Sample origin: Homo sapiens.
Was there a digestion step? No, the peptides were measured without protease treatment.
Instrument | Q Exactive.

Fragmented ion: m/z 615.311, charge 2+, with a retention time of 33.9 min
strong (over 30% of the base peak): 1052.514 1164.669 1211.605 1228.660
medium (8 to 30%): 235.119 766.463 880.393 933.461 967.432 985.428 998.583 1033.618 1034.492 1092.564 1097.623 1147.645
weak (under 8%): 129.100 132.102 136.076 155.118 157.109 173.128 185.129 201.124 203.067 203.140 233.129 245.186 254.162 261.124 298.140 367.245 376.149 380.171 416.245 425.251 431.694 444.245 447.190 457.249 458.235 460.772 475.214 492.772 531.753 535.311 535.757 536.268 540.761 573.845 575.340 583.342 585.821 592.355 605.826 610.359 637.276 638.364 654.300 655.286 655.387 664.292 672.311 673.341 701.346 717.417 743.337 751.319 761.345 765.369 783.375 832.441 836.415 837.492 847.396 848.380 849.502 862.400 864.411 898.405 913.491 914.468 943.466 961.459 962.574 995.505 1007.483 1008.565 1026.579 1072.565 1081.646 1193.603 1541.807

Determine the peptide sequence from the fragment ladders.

The precursor, m/z 615.311 with charge state 2+, has neutral mass 1228.607 Da.

In the y series, reading runs from the C-terminus and begins at water plus a proton (19.018):
y1 132.102: +113.084 = L/I
y2 245.186: +113.084 = L/I
y? 575.340: +330.154 = unidentified residues
y? 717.417: +142.077 = a gap consistent with A + A
y? 832.441: +115.024 = D
y? 995.505: +163.064 = Y
y? 1092.564: +97.059 = P
Difference between MH+ and the last y ion: 137.05 = H

Reading the b ions from the N-terminus, with a proton (1.007) as the start:
b2 235.119: +234.112 = maybe A + Y, or F + S, or H + P; order not shown
b? 655.286: +420.167 = unidentified residues
b? 783.375: +128.089 = K
b? 898.405: +115.030 = D
b? 985.428: +87.023 = S
Final b -> MH+ less water: 226.18 = a gap consistent with L/I + L/I

Result: HPYD<gap 142.077>KDSLL, incomplete where a mass is shown. I and L are not distinguished.

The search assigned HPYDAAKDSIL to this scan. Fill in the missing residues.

The gap of 142.077 is AA, calculated 142.074.
The whole peptide comes to 1228.609 Da, against 1228.607 measured.

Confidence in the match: almost certain, 99%
Assignments: y1 +L (132.102), y2 +I (245.186), y5 +KDS (575.340), y7 +AA (717.417), y8 +D (832.441), y9 +Y (995.505), y10 +P (1092.564), b2 +HP (235.119), b6 (655.286), b7 +K (783.375), b8 +D (898.405), b9 +S (985.428), b3-H2O (380.171), b6-H2O (637.276), b7-H2O (765.369), b8-H2O (880.393), b9-H2O (967.432), b10-H2O++ (540.761), internal PYD (376.149), internal KDSI (444.245), internal PYDA (447.190), Imm-Y (136.076)
Another precursor seems to contribute: RPAALEKM[Oxidation]IAL (2+, m/z 614.86): y2 (203.140), b2 (254.162), b6 (638.364), b7 (766.463), b8 (913.491), b9 (1026.579)